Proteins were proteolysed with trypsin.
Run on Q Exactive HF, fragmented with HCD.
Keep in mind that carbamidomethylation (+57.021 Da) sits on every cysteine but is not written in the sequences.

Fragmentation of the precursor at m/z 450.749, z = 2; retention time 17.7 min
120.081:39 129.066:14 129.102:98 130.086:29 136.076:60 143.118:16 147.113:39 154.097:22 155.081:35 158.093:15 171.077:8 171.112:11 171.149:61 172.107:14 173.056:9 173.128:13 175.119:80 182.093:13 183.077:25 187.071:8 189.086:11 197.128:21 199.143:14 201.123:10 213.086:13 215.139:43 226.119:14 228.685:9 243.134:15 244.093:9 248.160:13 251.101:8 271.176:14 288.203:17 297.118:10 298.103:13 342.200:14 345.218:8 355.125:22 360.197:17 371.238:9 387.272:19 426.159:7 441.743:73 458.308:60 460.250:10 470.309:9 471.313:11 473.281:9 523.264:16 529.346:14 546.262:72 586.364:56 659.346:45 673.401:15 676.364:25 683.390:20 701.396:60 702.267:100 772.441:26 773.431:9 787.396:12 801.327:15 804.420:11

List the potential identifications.
  QADGAAVLR (confidence 99%)

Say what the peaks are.
175.119 is y1 | 441.743 is precursor-H2O++ | 701.396 is y7 | 458.308 is y4 | 586.364 is y6 | 183.077 is b2-NH3 | 355.125 is b4-NH3 | 683.390 is y7-H2O | 387.272 is y3 | 288.203 is y2 | 158.093 is y1-NH3 | 529.346 is y5 | 172.107 is a2 | 271.176 is y2-NH3 | 298.103 is b3-NH3 | 182.093 is b2-H2O | 297.118 is b3-H2O | 244.093 is internal ADG | 426.159 is b5-NH3

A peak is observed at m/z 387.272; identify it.
The signal at m/z 387.272 is annotated y3: the last 3 residues (VLR), charge 1+.